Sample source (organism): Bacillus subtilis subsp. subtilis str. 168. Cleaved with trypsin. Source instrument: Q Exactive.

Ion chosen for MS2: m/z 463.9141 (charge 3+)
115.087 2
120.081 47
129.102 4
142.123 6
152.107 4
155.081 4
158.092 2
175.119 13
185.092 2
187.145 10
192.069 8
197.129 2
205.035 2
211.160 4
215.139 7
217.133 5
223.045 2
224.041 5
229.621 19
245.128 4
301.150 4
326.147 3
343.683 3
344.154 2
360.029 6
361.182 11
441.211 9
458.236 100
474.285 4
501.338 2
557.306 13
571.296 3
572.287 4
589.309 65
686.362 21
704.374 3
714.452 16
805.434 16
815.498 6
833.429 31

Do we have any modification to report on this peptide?
No, none.

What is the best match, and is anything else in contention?
- RFVADPFVPGER (99%)

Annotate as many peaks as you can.
458.236: y4 | 589.309: b5 | 120.081: imm(F) | 833.429: b7 | 686.362: b6 | 229.621: y4++ | 805.434: a7 | 175.119: y1 | 557.306: y5 | 361.182: y3 | 441.211: y4-NH3 | 217.133: internal-PF-CO | 245.128: internal-PF | 572.287: b5-NH3 | 474.285: b4 | 155.081: internal-PG | 704.374: y6 | 571.296: b5-H2O | 343.683: b6++ | 344.154: y3-NH3 | 197.129: internal-VP | 158.092: y1-NH3

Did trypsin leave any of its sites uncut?
Cleavage was missed after R1, for a total of 1.

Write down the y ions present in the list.
y1, y3, y4, y5 and y6.